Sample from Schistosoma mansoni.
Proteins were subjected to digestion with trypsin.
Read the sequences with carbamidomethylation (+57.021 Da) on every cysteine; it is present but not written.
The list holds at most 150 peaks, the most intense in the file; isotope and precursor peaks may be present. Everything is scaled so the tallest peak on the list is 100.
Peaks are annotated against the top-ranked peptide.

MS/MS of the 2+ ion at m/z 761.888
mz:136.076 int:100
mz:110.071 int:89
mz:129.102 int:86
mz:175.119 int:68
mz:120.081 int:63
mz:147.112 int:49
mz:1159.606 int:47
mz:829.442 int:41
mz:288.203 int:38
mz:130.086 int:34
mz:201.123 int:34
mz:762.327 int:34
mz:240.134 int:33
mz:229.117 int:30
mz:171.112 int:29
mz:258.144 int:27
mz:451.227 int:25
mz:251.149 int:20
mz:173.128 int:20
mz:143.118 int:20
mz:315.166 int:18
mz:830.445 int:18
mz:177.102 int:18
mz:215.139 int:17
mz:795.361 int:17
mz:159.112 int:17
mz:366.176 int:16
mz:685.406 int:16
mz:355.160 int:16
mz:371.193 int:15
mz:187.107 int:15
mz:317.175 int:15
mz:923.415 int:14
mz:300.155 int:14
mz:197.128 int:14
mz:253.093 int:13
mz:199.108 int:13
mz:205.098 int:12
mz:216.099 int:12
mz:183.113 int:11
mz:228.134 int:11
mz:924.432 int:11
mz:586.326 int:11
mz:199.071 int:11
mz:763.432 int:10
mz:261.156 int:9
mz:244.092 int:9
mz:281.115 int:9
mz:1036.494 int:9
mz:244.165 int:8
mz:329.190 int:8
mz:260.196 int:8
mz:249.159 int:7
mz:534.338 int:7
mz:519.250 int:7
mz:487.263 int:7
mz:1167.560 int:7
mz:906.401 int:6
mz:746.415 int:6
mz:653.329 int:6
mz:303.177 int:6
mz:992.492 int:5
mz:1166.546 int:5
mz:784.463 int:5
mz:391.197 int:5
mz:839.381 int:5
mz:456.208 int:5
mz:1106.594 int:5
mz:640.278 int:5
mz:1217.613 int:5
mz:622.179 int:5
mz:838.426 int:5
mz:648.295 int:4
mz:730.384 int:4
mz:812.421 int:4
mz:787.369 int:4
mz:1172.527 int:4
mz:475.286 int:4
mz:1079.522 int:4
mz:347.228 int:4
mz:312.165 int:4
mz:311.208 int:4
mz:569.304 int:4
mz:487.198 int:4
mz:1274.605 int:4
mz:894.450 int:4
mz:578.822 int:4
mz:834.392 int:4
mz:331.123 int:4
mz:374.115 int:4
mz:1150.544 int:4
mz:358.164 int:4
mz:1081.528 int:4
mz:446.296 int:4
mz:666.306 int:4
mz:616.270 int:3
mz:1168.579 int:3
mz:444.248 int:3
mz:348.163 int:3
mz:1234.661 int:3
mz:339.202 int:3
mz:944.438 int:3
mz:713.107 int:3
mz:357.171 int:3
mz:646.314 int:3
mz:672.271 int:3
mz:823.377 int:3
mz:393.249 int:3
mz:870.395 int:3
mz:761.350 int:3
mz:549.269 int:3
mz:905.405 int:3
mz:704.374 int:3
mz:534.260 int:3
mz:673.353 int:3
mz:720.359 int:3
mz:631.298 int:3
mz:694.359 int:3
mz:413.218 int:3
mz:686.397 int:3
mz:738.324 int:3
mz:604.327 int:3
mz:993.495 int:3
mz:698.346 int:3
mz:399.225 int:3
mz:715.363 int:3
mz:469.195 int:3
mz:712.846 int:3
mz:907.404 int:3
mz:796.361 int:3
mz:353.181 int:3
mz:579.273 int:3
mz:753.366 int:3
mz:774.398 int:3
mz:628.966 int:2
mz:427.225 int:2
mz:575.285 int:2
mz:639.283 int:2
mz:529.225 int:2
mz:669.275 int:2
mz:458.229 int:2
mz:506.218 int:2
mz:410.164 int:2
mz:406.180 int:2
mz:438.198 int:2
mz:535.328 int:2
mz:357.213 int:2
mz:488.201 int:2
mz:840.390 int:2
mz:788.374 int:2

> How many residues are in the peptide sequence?
14 amino acid residues.

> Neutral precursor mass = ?
1521.761 Da; that is (m/z − 1.00728) times 2.

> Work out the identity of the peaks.
147.112 y1 | 261.156 y2 | 475.286 y4 | 604.327 y5 | 829.442 y7 | 992.492 y8 | 1079.522 y9 | 1166.546 y10 | 171.112 b2 | 258.144 b3 | 357.213 b4 | 444.248 b5 | 129.102 y1-H2O | 130.086 y1-NH3 | 586.326 y5-H2O | 715.363 y6-NH3 | 812.421 y7-NH3 | 240.134 b3-H2O | 339.202 b4-H2O | 143.118 a2 | 753.366 precursor-NH3++ | 355.160 int. PQE | 456.208 int. PQET | 136.076 immonium Y | 830.445 y7 M+1 | 993.495 y8 M+1

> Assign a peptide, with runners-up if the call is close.
1. GLSVSSYPQETLNK | high, 99%
Another precursor seems to contribute: TSQDM(ox)ACLQQGQHVVVGTPGR [z=3] - 175.119 y1 | 329.190 y3 | 487.263 y5 | 784.463 y8 | 1234.661 y12